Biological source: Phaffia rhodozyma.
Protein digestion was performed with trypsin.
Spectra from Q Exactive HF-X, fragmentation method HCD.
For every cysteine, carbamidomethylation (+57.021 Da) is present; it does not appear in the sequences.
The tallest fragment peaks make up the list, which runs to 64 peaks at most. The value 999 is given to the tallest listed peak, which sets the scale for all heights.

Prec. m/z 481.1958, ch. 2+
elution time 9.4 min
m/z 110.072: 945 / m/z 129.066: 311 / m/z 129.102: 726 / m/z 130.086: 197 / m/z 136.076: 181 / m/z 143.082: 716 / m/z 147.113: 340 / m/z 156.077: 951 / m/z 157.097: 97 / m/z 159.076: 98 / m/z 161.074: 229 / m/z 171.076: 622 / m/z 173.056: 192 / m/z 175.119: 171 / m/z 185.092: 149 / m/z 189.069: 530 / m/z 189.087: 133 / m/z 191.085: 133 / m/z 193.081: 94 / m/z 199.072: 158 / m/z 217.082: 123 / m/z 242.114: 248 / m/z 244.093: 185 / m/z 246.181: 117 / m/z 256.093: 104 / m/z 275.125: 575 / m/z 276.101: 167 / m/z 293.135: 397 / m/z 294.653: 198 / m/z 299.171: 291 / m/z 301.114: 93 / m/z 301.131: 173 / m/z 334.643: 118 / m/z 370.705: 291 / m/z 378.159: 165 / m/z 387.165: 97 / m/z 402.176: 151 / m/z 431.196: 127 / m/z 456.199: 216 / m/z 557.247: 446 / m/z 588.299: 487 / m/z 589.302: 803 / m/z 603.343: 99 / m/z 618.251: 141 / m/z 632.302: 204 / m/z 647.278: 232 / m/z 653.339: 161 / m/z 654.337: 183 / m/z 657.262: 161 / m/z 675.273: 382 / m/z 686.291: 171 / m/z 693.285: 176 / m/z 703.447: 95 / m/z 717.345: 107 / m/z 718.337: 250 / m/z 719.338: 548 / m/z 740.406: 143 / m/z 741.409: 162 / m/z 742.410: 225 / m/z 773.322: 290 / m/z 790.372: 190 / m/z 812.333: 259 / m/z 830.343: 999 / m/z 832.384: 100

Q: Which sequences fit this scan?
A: MGSETYHH
ID confidence: very high

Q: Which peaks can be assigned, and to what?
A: 156.077 (y1), 293.135 (y2), 456.199 (y3), 557.247 (y4), 686.291 (y5), 773.322 (y6), 387.165 (y6^2), 830.343 (y7), 189.069 (b2), 276.101 (b3), 275.125 (y2-H2O), 334.643 (y5-H2O^2), 378.159 (y6-H2O^2), 812.333 (y7-H2O), 161.074 (a2), 402.176 (int. TYH), 110.072 (imm H), 136.076 (imm Y)